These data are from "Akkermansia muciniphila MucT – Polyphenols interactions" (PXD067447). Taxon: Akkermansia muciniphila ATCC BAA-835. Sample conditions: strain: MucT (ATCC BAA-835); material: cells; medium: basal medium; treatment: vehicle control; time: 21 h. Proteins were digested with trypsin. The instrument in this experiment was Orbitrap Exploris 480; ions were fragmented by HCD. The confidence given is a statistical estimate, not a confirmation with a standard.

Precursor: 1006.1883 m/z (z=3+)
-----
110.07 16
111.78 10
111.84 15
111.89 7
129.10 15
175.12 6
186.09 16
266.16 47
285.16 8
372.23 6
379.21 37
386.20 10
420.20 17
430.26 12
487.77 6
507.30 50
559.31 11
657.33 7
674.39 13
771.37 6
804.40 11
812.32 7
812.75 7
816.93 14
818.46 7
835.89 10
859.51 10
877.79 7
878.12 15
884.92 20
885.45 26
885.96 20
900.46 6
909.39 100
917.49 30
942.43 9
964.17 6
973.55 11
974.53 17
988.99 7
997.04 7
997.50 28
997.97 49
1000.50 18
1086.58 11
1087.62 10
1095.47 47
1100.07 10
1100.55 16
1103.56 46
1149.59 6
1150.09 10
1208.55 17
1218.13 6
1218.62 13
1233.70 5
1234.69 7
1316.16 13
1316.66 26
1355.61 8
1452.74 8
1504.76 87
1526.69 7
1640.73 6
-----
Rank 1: GQVTPVHVYTSGDEAELFLNGKSQGVRK (prob. 0.90)
Chemical formula: C132H210N38O43; Precursor error: +0.6 ppm; Cleavages seen: 12 of 27; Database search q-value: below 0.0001; Species: Akkermansia muciniphila; Observed mass: 3015.543 Da; Residues the ladder does not order: G1-Q2, P5-V6, Y9-A15, F18-L19, G21-K22, S23-K28
Fragment assignments: [(1316.66, "y24^2 isotope"), (1000.50, "precursor-17^3"), (186.09, "b2"), (110.07, "immonium H"), (129.10, "y1-18"), (674.39, "y6"), (1316.16, "y24^2"), (430.26, "y8^2"), (973.55, "y9"), (859.51, "y8"), (386.20, "b4"), (1150.09, "y21^2 isotope"), (835.89, "b16^2"), (1100.07, "y20^2"), (285.16, "b3"), (818.46, "b8"), (1218.13, "y22^2"), (1149.59, "y21^2"), (771.37, "b15^2"), (1233.70, "y11")]
Likely co-fragmented peptide: KDKNGNFIWPGYGDNMR, 2+, precursor 1006.48. Ions: y1 175.12, b3 372.23, y3 420.20, b6 657.33, b7 804.40, y8 909.39, b8 917.49, y9 1095.47, b9 1103.56, y10 1208.55, y13 1526.69, y14 1640.73